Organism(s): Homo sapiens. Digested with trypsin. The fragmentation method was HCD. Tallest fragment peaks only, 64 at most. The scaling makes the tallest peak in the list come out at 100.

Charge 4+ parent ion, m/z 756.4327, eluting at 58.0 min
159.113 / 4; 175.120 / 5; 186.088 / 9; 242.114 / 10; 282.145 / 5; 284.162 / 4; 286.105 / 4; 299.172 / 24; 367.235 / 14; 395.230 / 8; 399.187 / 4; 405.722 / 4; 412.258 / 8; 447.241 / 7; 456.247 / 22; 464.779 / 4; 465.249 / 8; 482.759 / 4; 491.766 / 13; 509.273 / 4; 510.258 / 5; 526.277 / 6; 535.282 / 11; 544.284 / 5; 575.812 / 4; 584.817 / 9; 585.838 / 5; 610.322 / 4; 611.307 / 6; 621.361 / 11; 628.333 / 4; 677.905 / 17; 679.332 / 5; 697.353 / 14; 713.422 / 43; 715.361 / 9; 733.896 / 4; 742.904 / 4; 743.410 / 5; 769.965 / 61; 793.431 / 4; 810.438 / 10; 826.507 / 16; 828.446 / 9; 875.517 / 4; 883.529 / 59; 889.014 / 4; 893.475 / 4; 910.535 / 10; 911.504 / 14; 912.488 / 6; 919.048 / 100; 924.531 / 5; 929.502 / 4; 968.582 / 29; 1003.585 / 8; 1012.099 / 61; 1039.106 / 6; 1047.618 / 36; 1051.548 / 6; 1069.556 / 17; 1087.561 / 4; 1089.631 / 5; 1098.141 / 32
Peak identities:
  175.120 y1
  186.088 b2
  282.145 b3-NH3
  299.172 b3
  395.230 b4-NH3
  412.258 b4
  464.779 y7^2
  509.273 b5-H2O
  510.258 b5-NH3
  585.838 y9^2
  610.322 b6-H2O
  611.307 b6-NH3
  621.361 y10^2
  628.333 b6
  677.905 y11^2
  697.353 b7-H2O
  713.422 y12^2
  715.361 b7
  769.965 y13^2
  810.438 b8-H2O
  826.507 y14^2
  828.446 b8
  883.529 y15^2
  910.535 y7-H2O
  919.048 y16^2
  929.502 b9
  968.582 y17^2
  1003.585 y18-NH3^2
  1012.099 y18^2
  1039.106 y19-NH3^2
  1047.618 y19^2
  1069.556 b11-H2O
  1087.561 b11
  1089.631 y20-NH3^2
  1098.141 y20^2
Assignment: QGLIDTSLTASVANLLAIAIERHITVFR, 99%
Chemical formula: C135H228N38O40 | Theoretical neutral mass: 3021.6975 Da | Taxon: Homo sapiens | Neutral mass: 3021.702 Da | Order not fixed by the main ion series: Q1-G2, D5-T6, I20-E21, R22-F27